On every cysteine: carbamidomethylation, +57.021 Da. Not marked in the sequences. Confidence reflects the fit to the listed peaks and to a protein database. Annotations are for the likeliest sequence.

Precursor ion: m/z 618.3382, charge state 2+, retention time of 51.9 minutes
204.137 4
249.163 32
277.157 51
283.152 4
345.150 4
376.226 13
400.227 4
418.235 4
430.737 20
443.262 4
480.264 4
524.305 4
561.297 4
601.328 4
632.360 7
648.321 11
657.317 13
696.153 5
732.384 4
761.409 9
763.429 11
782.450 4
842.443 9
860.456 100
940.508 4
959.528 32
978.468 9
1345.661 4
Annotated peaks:
* 204.137 = y2 +GK
* 418.235 = y4 +VD
* 632.360 = y6 +IT
* 860.456 = y8 +PM
* 430.737 = y8^2
* 959.528 = y9 +V
* 480.264 = y9^2
* 277.157 = b2 +YI
* 376.226 = b3 +V
* 400.227 = y4-H2O
* 842.443 = y8-H2O
* 249.163 = a2
Likeliest peptide: YIVPMITVDGK [very high]
Modifications: none; Formula: C57H94N12O16S; Monoisotopic mass: 1234.6631 Da; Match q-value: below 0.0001; Taxon: Mus musculus; Precursor neutral mass: 1234.662 Da; Stretches of unproven order: Y1-I2, P4-M5, I6-T7, V8-D9, G10-K11

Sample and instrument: The sample was obtained from Mus musculus. Sample conditions: material: liver. Proteins were proteolysed with trypsin. Spectra from TripleTOF 5600.